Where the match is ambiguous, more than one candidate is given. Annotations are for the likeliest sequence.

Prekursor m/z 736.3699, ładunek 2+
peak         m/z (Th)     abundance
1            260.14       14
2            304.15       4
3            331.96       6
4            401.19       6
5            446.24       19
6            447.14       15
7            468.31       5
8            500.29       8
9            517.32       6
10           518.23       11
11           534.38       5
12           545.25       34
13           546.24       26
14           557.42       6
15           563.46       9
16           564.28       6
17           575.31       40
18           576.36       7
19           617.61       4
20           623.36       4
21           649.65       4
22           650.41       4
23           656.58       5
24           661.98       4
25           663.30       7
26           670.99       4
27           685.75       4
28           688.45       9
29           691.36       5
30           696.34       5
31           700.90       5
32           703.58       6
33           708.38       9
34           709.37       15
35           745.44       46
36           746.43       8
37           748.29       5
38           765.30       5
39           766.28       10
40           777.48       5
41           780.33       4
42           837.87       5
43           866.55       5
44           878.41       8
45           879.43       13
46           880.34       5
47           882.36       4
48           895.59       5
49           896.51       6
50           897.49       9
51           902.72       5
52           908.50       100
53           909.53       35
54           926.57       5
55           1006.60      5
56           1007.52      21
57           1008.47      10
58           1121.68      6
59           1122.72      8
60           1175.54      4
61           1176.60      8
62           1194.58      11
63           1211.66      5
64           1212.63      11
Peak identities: y2 (260.14); y4 (446.24); b5-H2O (545.25); y5 (575.31); y5 13C (576.36); y6 (688.45); b6-H2O (708.38); y7 (745.44); y7 13C (746.43); b7-H2O (765.30); b7-NH3 (766.28); b8-H2O (878.41); b8-NH3 (879.43); b8-NH3 13C (880.34); b8 (896.51); y8 (908.50); y8 13C (909.53); y9 (1007.52); y9 13C (1008.47); y10 (1121.68); b11-NH3 (1194.58); b11 (1211.66)
Suggested sequence: EGYNVYGIESVKI selected as M+1
How sure: 70%
Also possible: EGYN(deam)VYGIESVKI - 20%

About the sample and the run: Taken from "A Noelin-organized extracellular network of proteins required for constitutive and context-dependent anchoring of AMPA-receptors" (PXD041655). Organisms in this study: Mus musculus and Rattus norvegicus. Sample details: method: Orbitrap Elite, nanoLC-MS/MS, CID top-10, positive; genotype: wild type; treatment: affinity purification with anti-GluA1-4 antibody mix. Cleaved with trypsin. MS2 fragmentation method: CID. MS2 resolution: low (0.5 m/z tolerance).